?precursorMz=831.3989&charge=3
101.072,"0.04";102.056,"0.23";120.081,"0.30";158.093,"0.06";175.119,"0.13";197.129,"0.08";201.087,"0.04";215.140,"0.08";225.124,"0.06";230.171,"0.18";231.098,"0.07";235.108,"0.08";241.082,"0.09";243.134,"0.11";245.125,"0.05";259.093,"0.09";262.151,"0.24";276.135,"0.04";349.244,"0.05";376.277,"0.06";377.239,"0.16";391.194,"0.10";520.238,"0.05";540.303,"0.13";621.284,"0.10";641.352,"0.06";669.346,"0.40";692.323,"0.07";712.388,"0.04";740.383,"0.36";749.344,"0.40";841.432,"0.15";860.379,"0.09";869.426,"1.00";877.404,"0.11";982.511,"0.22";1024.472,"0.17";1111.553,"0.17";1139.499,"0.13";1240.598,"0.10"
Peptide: [+229.1629]-FYEAELEELDFQGATEESR
Chance of being right: 99%
Also possible: n/a
Chemical formula: C107[13C]4H163N24[15N]O40; Bond coverage: 18 of 18
Assignments:
175.119,y1 +R
262.151,y2 +S
391.194,y3 +E
520.238,y4 +E
621.284,y5 +T
692.323,y6 +A
749.344,y7 +G
877.404,y8 +Q
1024.472,y9 +F
1139.499,y10 +D
377.239,b1 +[+229.1629]-F
540.303,b2 +Y
669.346,b3 +E
740.383,b4 +A
869.426,b5 +E
982.511,b6 +L
1111.553,b7 +E
1240.598,b8 +E
158.093,y1-NH3
245.125,y2-NH3
860.379,y8-NH3
349.244,a1
641.352,a3
712.388,a4
841.432,a5
201.087,internal-EA
215.140,internal-EL-CO
225.124,internal-EL-H2O
231.098,internal-TE
241.082,internal-EE-H2O
243.134,internal-EL
259.093,internal-EE
276.135,internal-FQ
101.072,Imm-Q
102.056,Imm-E
120.081,Imm-F
230.171,intact tag

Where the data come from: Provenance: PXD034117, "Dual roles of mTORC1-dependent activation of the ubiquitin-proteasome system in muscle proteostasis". The sample originates from Mus musculus. Conditions of this sample: material: skeletal muscle. The proteins had been digested by trypsin. For these measurements the instrument was Q Exactive HF.